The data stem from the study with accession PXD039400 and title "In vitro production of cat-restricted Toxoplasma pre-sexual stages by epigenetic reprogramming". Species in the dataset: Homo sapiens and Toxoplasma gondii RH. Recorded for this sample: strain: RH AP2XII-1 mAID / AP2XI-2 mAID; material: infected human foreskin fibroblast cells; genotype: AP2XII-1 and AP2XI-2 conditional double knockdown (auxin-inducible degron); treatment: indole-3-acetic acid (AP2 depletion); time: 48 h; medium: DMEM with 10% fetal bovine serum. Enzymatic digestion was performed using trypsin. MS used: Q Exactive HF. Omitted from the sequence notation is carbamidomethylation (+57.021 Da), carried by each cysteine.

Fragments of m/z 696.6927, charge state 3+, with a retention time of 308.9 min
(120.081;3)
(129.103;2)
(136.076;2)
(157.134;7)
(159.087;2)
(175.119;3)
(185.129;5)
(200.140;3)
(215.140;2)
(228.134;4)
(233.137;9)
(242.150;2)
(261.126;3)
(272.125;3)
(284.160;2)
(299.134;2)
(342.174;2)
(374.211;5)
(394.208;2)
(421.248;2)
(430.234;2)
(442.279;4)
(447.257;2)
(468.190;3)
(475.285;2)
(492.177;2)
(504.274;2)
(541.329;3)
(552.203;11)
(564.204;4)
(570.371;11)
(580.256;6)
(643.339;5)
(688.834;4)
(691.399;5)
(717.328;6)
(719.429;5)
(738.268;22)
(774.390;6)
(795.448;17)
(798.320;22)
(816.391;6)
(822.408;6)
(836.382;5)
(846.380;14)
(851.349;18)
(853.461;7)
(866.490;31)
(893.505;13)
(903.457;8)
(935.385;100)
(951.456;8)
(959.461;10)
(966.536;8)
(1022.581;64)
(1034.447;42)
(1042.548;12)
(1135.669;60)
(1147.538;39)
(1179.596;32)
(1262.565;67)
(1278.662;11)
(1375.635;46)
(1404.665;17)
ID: AIVGASTLLDLVHSMSCTGR
Confidence: 0.90
Modified residues: only the fixed ones
Calculated mass: 2087.0503 Da
Error: +2.8 ppm
Bond coverage: 9 of 19
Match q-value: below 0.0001
Taxon: Toxoplasma gondii
Measured neutral mass: 2087.056 Da
Order taken from the database: A1-I2, V3-L8, S14-M15, S16-G19
Explained peaks:
a2 157.134
y1 175.119
b2 185.129
internal TL 215.140
internal VGA 228.134
y8++ 468.190
y5 580.256
y7 798.320
y8 935.385
y9 1034.447
b12-H2O 1135.669
y10 1147.538
y11 1262.565
y12 1375.635